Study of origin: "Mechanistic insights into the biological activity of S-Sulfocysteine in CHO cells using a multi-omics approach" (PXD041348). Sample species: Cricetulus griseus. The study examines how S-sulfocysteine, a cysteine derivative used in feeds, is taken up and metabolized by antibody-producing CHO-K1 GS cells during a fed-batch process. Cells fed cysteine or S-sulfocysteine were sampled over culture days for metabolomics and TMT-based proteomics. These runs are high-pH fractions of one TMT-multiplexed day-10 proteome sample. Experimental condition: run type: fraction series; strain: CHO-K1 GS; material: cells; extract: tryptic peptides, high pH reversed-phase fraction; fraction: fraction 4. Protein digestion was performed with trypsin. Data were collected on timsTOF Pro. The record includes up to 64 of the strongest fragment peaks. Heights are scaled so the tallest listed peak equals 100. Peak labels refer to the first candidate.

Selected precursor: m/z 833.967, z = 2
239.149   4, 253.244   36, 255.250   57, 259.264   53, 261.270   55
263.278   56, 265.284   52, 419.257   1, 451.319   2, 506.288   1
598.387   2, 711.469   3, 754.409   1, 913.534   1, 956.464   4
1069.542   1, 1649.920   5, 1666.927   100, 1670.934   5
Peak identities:
451.32  y1
598.39  y2
711.47  y3
913.53  y5
419.26  b1
506.29  b2
754.41  b4
956.46  b6
1069.54  b7
1666.93  p
Possible peptides:
#1 (+304.21)-NSTFSDIFK(+304.21), probability 90%
Modified residues: a TMTpro tag on the N-terminus and a TMTpro tag on K9; Elemental formula: C64[13C]14H121N13[15N]4O22; Theoretical neutral mass: 1665.9223 Da; Backbone bonds with an ion: 6 of 8; From protein: Transketolase (Tkt, G3GUU5); Organism: Cricetulus griseus; Measured neutral mass: 1665.919 Da